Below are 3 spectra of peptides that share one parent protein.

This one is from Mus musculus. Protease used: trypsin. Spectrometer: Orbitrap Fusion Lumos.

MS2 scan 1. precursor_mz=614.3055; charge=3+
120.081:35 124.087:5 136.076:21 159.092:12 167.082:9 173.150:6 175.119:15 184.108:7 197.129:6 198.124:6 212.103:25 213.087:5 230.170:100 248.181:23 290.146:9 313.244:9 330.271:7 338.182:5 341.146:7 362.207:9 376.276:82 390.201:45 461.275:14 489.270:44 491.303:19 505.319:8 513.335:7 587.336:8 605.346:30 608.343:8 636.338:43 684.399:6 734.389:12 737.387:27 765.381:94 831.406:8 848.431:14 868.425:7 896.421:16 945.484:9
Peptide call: [TMT6plex]-C[Carbamidomethyl]VFEMPNENDK[TMT6plex]
Probability: 0.99
Matched peaks: 120.081: immonium F; 184.108: PN-CO internal; 212.103: PN internal; 230.170: cleaved tag; 341.146: PNE internal; 362.207: a1; 376.276: y1; 390.201: b1; 461.275: a2; 489.270: b2; 491.303: y2; 587.336: y3-H2O; 605.346: y3; 608.343: a3; 636.338: b3; 734.389: y4; 737.387: a4; 765.381: b4; 831.406: y5-NH3; 848.431: y5; 868.425: a5; 896.421: b5; 945.484: y6

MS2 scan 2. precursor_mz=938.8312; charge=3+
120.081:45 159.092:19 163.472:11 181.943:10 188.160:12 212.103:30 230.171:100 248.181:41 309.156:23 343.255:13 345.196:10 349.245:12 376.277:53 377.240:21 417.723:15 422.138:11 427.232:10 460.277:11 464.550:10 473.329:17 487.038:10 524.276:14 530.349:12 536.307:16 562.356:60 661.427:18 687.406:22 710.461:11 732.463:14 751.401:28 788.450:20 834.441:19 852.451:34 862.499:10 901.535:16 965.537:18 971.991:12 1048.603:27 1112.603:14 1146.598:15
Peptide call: [TMT6plex]-FM[Oxidation]VQTIFAPPNISDM[Oxidation]EAVWK[TMT6plex]
Probability: 0.99
Matched peaks: 120.081: immonium F; 159.092: immonium W; 212.103: PN internal; 230.171: cleaved tag; 309.156: PPN internal; 349.245: a1; 376.277: y1; 377.240: b1; 460.277: b2-CH4SO; 524.276: b2; 562.356: y2; 661.427: y3; 687.406: b4-CH4SO; 732.463: y4; 751.401: b4; 788.450: b5-CH4SO; 834.441: b5-H2O; 852.451: b5; 901.535: b6-CH4SO; 965.537: b6; 1048.603: b7-CH4SO; 1112.603: b7; 1146.598: y8-CH4SO

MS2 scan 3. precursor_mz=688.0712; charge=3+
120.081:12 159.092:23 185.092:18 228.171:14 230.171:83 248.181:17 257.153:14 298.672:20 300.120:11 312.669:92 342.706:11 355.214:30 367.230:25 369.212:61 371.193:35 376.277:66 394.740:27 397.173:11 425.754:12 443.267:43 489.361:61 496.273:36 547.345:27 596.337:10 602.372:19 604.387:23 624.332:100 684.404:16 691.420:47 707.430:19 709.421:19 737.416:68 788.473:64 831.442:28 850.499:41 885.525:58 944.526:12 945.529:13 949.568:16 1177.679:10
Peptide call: [TMT6plex]-HEQILVLDPPSDLK[TMT6plex]
Probability: 0.99
Matched peaks: 185.092: PS internal; 230.171: cleaved tag; 300.120: PSD internal; 312.669: b3++; 367.230: b1; 369.212: b4++; 371.193: EQI internal; 376.277: y1; 394.740: y5++; 397.173: DPPS internal; 425.754: b5++; 443.267: y6++; 489.361: y2; 496.273: b2; 596.337: a3; 604.387: y3; 624.332: b3; 691.420: y4; 709.421: a4; 737.416: b4; 788.473: y5; 850.499: b5; 885.525: y6; 949.568: b6; 1177.679: b8

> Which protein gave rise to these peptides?
Vesicle-associated membrane protein-associated protein A (Vapa, Q9WV55).

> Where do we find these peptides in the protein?
HEQILVLDPPSDLK (11-24), FMVQTIFAPPNISDMEAVWK (95-114), CVFEMPNENDK (128-138).

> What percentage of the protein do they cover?
Together they cover 45 out of 249 residues (18%).